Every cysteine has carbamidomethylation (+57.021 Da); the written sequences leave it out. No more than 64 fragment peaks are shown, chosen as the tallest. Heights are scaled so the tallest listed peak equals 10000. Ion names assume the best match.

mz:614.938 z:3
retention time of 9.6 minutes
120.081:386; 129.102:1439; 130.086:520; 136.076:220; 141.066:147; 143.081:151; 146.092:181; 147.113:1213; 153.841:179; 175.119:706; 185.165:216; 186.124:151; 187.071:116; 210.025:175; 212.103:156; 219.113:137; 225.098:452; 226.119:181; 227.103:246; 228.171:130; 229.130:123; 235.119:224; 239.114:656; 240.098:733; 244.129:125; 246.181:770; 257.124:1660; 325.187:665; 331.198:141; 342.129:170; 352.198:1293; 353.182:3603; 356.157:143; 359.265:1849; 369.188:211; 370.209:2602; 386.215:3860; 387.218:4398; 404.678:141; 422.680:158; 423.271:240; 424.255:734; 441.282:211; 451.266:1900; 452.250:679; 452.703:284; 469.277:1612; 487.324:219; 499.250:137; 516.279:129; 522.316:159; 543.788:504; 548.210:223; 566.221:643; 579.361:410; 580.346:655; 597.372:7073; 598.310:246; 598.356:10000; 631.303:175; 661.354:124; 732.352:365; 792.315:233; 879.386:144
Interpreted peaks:
y1 +K: 147.11
y3 +PS: 331.20
y5 +QG: 516.28
y6 +D: 631.30
y7 +T: 732.35
y8 +M[+15.9949]: 879.39
b2 +HS: 225.10
b5 +PED: 566.22
b7 +PE: 792.32
y1-18: 129.10
y1-17: 130.09
y4-18: 370.21
y5-17: 499.25
b5-18: 548.21
Rank 1: HSPEDPEATM[+15.9949]TDQGPSK
Probability correct: 0.90
Molecular formula: C74H115N21O32S; Theoretical neutral mass: 1841.7738 Da; Share of listed intensity explained: 15%; Measured neutral mass: 1841.792 Da

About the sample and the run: Biological source: Homo sapiens. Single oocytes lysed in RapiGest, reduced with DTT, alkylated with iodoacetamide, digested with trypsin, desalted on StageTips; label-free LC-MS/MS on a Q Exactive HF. Experimental condition: material: oocyte (single cell); time: germinal vesicle stage; treatment: none (immature). Digestion was done with trypsin. Note that the data were acquired on Q Exactive HF with HCD fragmentation.